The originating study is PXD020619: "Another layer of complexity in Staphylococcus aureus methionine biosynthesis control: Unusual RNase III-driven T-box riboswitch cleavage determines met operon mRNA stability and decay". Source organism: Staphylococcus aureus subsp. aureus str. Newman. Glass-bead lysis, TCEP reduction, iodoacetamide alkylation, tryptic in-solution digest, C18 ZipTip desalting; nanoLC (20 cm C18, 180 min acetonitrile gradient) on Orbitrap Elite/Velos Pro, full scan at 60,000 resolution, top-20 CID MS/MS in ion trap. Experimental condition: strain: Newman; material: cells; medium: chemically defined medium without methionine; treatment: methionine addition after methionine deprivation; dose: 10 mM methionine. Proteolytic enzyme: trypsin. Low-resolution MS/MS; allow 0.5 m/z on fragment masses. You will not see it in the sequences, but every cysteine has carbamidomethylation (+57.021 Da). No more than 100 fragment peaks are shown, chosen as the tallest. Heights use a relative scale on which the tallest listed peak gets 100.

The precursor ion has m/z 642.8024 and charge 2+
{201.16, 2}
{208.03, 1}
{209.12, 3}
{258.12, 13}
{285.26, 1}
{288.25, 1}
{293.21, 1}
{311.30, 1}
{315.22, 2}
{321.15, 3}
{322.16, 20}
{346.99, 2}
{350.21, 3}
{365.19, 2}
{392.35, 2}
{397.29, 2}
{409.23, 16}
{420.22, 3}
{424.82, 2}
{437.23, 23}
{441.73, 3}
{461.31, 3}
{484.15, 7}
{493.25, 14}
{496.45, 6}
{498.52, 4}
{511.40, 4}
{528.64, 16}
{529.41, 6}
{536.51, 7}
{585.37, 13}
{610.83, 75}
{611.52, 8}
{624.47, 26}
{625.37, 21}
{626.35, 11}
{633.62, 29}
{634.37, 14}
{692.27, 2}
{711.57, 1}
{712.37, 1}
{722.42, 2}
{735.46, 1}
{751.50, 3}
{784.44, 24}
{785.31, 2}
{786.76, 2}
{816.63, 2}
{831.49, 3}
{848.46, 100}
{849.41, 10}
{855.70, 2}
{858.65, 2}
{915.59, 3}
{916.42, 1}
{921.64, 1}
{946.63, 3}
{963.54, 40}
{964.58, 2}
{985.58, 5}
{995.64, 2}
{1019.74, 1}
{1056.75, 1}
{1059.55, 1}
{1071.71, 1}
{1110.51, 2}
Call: DIAHPINSDM(ox)R (firm)
Mass error: -2.0 ppm
Explained intensity: 50%
Cleavages seen: 7 of 10
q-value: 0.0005
Protein: Putative septation protein SpoVG (spoVG, A6QEF1)
Protein positions: 59-69
Species: Staphylococcus aureus
Observed mass: 1283.590 Da
Order not fixed by the main ion series: I6-D9
Labelled peaks: 322.16: y2, 409.23: a4, 437.23: y3 or b4, 493.25: y8^2, 528.64: y9^2, 585.37: y10^2, 633.62: parent-H2O^2, 751.50: y6, 848.46: y7, 849.41: y7 M+1, 963.54: b9, 964.58: b9 M+1, 985.58: y8, 1110.51: b10